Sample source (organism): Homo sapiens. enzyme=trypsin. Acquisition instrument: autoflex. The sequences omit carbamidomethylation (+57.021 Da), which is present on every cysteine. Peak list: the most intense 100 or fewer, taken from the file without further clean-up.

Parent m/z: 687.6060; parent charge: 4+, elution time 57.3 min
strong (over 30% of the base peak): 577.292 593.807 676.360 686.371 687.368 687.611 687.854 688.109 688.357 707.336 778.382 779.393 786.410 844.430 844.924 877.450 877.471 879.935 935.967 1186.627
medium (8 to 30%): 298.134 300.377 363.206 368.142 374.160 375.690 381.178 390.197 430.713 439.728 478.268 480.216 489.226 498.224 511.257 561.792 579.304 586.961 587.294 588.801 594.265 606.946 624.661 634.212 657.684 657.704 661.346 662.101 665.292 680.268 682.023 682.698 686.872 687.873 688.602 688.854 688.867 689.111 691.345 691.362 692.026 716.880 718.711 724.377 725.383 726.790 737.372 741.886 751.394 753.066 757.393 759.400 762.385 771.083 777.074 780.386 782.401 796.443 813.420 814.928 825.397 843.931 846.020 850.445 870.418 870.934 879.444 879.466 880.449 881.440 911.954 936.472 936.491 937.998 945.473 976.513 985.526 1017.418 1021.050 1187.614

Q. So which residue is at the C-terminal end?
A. Arginine, written R.

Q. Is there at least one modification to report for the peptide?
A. Nope.

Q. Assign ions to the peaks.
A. 577.292: y5+ | 676.360: y6+ +V | 813.420: y7+ +H | 1186.627: y10+ +PYL | 593.807: y10++ | 786.410: y14++ | 843.931: y15++ +D | 879.444: y16++ +A | 935.967: y17++ +L | 985.526: y18++ +V | 1021.050: y19++ +A | 718.711: y20+++ +L | 480.216: b4+ | 594.265: b5+ +N | 707.336: b6+ +L | 778.382: b7+ +A | 877.450: b8+ +V | 588.801: b11++ +LAD | 691.362: b19+++ | 724.377: b20+++ +V | 374.160: y3-NH3+ | 741.886: y13-H2O++ | 870.934: y16-NH3++ | 976.513: y18-H2O++ | 381.178: b7-NH3++ | 430.713: b8-NH3++ | 687.611: precursor++++ | 844.430: y15++ isotope | 844.924: y15++ 2nd isotope | 936.472: y17++ isotope

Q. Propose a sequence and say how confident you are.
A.
1) NDHINLAVLADAEGKPYLHVSVESR (99%)

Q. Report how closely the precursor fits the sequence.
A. The error is -3.3 ppm, given a calculated m/z of 687.6082.

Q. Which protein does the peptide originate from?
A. Uncharacterized protein KIAA2013 (KIAA2013, Q8IYS2), residues 490 to 514.